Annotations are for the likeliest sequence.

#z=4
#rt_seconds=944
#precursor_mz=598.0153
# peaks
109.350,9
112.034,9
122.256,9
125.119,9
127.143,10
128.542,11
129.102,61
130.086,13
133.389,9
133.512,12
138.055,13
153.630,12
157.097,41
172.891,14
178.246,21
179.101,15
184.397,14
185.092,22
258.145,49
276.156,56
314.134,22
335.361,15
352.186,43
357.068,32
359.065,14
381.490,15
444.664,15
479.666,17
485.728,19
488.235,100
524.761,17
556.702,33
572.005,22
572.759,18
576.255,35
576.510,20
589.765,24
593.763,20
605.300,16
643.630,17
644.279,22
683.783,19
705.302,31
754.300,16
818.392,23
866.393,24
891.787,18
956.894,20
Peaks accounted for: y_2 = 276.156, y_4 = 488.235, y_6++ = 352.186, y_7 = 818.392, y_15++ = 866.393, y_20++++ = 576.255, b_2 = 185.092, b_3 = 314.134, b_19+++ = 705.302, y_1-H2O = 129.102, y_1-NH3 = 130.086, y_2-H2O = 258.145, b_7-H2O = 754.300, a_2 = 157.097, precursor-NH3++++ = 593.763, y_20++++ isotope = 576.510
Leading candidate: SPEENTNNNQAKDEDSKPDEK
Match confidence: 90%
Molecular formula: C94H149N29O44 | Error: +0.3 ppm | Bond coverage: 8 of 20 | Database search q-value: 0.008 | Neutral mass: 2388.032 Da | Stretches of unproven order: E4-T6, N7-E14, S16-K17, P18-D19, E20-K21

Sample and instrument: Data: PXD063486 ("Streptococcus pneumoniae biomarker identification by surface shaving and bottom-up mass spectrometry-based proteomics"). The biological material was derived from Streptococcus pneumoniae. Conditions of this sample: strain: CCUG 17113; material: intact cells (surface-shaved peptides); medium: Columbia agar with 5% horse blood; time: 18 h (stationary phase); extract: trypsin surface shaving; method: Orbitrap Fusion Lumos, DDA. For digestion, trypsin was used.